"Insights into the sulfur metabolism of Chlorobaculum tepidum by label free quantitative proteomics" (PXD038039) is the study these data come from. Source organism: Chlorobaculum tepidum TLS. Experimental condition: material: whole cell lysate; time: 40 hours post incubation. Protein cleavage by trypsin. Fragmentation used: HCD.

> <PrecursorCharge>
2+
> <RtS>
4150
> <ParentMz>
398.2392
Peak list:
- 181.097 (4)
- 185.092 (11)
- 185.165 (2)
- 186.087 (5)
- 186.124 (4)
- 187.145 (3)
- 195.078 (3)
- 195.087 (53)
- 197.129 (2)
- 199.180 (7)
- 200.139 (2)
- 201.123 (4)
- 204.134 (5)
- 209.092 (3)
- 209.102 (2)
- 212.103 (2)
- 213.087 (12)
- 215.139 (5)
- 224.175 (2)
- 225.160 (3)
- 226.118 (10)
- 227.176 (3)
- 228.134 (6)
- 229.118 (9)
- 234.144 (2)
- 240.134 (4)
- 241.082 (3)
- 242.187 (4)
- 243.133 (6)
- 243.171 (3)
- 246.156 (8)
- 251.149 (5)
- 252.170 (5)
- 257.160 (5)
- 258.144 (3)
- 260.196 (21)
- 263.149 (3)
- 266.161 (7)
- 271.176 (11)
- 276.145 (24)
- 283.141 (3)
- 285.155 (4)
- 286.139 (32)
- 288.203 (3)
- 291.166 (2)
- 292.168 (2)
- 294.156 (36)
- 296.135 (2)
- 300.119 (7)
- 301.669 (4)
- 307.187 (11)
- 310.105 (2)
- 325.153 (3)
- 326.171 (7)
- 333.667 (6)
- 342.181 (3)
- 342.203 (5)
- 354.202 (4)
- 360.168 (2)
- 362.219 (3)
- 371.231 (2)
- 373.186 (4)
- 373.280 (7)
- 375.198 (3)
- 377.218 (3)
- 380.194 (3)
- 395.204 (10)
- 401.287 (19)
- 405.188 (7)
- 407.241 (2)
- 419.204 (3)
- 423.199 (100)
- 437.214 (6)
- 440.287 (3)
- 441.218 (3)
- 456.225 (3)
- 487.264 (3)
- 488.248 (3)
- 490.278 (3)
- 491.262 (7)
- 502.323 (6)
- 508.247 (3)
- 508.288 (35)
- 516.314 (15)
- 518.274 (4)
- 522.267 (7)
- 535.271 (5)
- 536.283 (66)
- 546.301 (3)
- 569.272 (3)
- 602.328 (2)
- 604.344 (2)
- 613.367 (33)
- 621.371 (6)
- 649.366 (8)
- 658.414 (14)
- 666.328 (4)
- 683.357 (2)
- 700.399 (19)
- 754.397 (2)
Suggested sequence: HGVELLK
How sure: 99%
Alternatives: none in contention
Modified residues: none | Calculated mass: 794.4650 Da | Precursor mass error: -1.5 ppm | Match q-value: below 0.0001 | Protein: Methylthioribose-1-phosphate isomerase (mtnA, Q8KBH1) | Position in protein: 141-147 | Species: Chlorobaculum tepidum | Neutral mass: 794.464 Da | Residues whose order the peaks leave open: none
Peak assignments: y2 (260.196); y3 (373.280); y4 (502.323); y6 (658.414); b2 (195.087); b3 (294.156); b4 (423.199); b4(2+) (212.103); b5 (536.283); b6 (649.366); y2-H2O (242.187); y2-NH3 (243.171); b3-H2O (276.145); b4-H2O (405.188); b5-H2O (518.274); a3 (266.161); a4 (395.204); a5 (508.288); a6 (621.371); internal-LL-CO (199.180); internal-VE-CO (201.123); internal-EL-CO (215.139); internal-LL (227.176); internal-VE (229.118); internal-EL (243.133); internal-GVE (286.139); internal-VEL (342.203)
Likely also present: PSPDILR, charge 2, m/z 399.23; its peaks: b2 (185.092); y2 (288.203); y3 (401.287); y4 (516.314); y5 (613.367); y6 (700.399)